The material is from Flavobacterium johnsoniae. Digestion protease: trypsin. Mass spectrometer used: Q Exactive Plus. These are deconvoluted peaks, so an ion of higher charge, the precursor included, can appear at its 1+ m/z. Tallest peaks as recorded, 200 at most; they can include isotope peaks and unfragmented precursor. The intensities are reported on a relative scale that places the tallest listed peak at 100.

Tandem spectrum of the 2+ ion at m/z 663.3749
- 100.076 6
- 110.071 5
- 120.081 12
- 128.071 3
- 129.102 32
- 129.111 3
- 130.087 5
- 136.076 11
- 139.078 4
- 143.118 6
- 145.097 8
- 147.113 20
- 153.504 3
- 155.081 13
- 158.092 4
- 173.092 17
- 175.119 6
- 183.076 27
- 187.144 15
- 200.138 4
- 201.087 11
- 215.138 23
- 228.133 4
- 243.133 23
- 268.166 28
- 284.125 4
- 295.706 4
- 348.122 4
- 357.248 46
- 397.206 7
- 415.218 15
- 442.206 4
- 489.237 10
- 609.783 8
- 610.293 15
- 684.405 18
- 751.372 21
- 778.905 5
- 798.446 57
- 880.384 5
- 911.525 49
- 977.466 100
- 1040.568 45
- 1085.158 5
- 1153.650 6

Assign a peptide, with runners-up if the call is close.
ATIEINAQQPIK
Estimated confidence: confident, 99%

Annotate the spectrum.
129.102 y(1)-H2O, 130.087 y(1)-NH3, 145.097 a(2), 147.113 y(1), 155.081 b(2)-H2O, 173.092 b(2), 187.144 int(TI-CO), 200.138 int(IN-CO), 215.138 int(TI), 228.133 int(IN), 243.133 int(IE), 268.166 b(3)-H2O, 357.248 y(3), 397.206 b(4)-H2O, 415.218 b(4), 442.206 int(NAQQ), 684.405 y(6), 798.446 y(7), 911.525 y(8), 1040.568 y(9), 1153.650 y(10)

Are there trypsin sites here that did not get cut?
None present.

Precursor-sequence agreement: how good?
By calculation the m/z is 663.3748, which means an error of +0.1 ppm.

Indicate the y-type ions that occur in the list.
y1, y3, y6, y7, y8, y9 and y10.

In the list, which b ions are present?
b2 and b4.